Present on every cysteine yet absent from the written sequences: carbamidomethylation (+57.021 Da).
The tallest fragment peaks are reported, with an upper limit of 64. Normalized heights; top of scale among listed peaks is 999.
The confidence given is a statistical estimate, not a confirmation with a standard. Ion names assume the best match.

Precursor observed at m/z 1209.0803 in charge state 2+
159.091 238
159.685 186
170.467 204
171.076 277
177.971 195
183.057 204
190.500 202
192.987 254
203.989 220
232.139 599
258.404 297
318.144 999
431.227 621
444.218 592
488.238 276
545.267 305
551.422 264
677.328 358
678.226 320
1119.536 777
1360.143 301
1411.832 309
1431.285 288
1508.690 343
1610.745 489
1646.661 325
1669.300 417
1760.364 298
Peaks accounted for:
232.139	y(2) +GR
444.218	y(4) +PD
545.267	y(5) +T
1119.536	y(10)
1508.690	y(14)
171.076	b(2) +[Delta:H(2)C(2)]-SG
318.144	b(3) +F
431.227	b(4) +I
677.328	b(6)-18
Likeliest peptide: [Delta:H(2)C(2)]-SGFIYTLTSNTSPTQTFTPDGR [weak]

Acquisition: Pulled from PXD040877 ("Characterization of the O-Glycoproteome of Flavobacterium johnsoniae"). The sample under study is from Flavobacterium johnsoniae UW101. Enzyme used for proteolysis: trypsin. Which instrument? Orbitrap Fusion Lumos.